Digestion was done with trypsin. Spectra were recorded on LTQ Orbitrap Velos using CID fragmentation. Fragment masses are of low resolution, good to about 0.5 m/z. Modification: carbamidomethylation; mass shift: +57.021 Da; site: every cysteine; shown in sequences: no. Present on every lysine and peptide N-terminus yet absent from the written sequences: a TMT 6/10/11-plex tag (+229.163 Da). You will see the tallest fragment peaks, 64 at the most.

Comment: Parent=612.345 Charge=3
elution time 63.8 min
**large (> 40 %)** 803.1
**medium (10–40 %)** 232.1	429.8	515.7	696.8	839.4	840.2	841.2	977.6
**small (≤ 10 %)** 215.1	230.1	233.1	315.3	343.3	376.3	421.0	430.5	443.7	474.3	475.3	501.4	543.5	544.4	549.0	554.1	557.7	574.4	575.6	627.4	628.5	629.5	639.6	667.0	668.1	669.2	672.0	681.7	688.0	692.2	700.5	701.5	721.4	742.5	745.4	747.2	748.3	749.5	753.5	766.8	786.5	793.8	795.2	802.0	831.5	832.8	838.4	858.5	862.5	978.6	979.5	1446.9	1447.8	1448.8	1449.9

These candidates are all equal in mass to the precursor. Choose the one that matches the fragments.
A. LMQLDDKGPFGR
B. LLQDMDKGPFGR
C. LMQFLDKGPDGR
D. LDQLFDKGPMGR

Answer C: LMQFLDKGPDGR.

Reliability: confident, 99%
Peak annotations: 232.1 y2, 429.8 y6²⁺, 696.8 b8²⁺, 977.6 b6, 668.1 b7²⁺, 831.5 b11²⁺, 978.6 b6 M+1, 747.2 y11²⁺, 474.3 b2, 749.5 b4, 343.3 b1, 681.7 y10²⁺, 858.5 y6, 475.3 b2 M+1